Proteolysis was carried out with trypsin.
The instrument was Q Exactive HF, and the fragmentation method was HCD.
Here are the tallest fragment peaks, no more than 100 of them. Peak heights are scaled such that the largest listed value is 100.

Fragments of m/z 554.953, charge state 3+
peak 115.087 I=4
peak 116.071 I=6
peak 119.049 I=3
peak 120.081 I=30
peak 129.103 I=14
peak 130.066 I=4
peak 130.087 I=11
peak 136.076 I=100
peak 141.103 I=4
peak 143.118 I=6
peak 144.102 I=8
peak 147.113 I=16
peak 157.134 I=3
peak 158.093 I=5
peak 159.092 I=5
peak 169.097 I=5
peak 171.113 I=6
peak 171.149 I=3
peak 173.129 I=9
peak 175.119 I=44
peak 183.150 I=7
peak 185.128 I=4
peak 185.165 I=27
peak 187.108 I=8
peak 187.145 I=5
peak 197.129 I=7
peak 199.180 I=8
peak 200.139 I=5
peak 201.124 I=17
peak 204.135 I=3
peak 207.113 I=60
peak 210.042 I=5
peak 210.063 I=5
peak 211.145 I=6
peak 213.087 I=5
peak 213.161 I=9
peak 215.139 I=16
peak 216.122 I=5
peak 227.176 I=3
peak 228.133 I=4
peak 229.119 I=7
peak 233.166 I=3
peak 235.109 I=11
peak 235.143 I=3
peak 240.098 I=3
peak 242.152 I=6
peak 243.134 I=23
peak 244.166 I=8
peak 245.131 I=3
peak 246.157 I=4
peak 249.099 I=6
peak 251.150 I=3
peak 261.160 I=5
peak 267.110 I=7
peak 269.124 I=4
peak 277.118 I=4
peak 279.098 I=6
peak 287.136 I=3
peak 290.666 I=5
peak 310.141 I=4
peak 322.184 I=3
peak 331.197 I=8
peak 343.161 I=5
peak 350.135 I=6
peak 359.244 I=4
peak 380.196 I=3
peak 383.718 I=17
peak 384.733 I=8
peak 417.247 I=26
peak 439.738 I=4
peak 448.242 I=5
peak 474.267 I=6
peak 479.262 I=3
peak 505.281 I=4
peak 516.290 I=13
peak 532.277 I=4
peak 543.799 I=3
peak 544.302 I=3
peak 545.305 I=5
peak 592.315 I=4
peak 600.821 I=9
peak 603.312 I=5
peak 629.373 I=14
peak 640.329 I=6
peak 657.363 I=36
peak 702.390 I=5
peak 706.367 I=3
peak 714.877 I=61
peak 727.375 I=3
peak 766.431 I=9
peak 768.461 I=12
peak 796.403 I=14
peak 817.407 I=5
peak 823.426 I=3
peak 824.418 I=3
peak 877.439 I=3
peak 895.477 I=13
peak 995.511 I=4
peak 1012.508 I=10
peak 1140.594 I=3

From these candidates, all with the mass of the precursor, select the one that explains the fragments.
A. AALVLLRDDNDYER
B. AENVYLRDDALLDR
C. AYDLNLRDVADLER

C
For the b and y ions, the match counts are 2 for A, 5 for B and 12 for C.

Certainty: 0.99
Peak identities: 175.119 [y1], 417.247 [y3], 532.277 [y4], 603.312 [y5], 817.407 [y7], 543.799 [y9++], 600.821 [y10++], 657.363 [y11++], 714.877 [y12++], 796.403 [y13++], 235.109 [b2], 350.135 [b3], 158.093 [y1-NH3], 287.136 [y2-NH3], 592.315 [y10-NH3++], 706.367 [y12-NH3++], 207.113 [a2], 143.118 [int(VA-CO)], 171.113 [int(VA)], 200.139 [int(LN-CO)], 201.124 [int(DL-CO)], 215.139 [int(LE-CO)], 228.133 [int(LN)], 229.119 [int(DL)], 243.134 [int(LE)], 279.098 [int(YD)], 343.161 [int(DLN)], 136.076 [immonium Y], 544.302 [y9++ 13C]